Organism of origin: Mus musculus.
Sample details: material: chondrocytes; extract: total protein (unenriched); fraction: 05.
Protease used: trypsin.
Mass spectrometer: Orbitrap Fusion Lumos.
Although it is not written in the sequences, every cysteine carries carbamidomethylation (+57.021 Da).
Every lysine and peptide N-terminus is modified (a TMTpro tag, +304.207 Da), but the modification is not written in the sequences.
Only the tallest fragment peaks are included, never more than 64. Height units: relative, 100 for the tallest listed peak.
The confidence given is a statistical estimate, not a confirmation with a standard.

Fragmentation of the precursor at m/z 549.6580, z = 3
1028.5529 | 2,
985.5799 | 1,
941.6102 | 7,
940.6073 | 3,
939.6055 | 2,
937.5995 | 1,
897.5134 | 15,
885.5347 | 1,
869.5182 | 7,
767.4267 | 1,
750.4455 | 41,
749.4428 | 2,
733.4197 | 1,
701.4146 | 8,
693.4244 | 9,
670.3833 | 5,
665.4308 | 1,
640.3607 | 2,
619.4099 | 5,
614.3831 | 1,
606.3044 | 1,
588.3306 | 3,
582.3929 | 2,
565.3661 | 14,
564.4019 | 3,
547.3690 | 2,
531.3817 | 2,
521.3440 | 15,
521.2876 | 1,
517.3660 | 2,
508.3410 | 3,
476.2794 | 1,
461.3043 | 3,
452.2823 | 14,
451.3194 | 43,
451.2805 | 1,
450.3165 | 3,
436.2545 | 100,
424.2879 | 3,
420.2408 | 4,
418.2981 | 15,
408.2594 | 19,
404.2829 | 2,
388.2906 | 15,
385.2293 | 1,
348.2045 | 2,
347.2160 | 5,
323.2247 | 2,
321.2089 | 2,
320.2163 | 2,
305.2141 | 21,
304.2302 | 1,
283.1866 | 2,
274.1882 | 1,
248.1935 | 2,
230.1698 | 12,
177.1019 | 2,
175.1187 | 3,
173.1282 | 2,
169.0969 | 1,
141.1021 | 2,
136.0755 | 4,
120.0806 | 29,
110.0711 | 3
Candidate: FLQGFMAPK
Estimated confidence: very high
Mods: only the fixed ones; Theoretical neutral mass: 1645.9511 Da; Share of listed intensity explained: 42%; Precursor neutral mass: 1645.952 Da; Residues the ladder does not order: A7-P8
Matched peaks:
- 451.3194: y1
- 750.4455: b4
- 120.0806: imm F
- 305.2141: whole tag
- 897.5134: b5
- 452.2823: b1
- 565.3661: b2
- 693.4244: b3
- 869.5182: a5
- 619.4099: y3
- 424.2879: a1
- 1028.5529: b6
- 733.4197: b4-NH3
- 665.4308: a3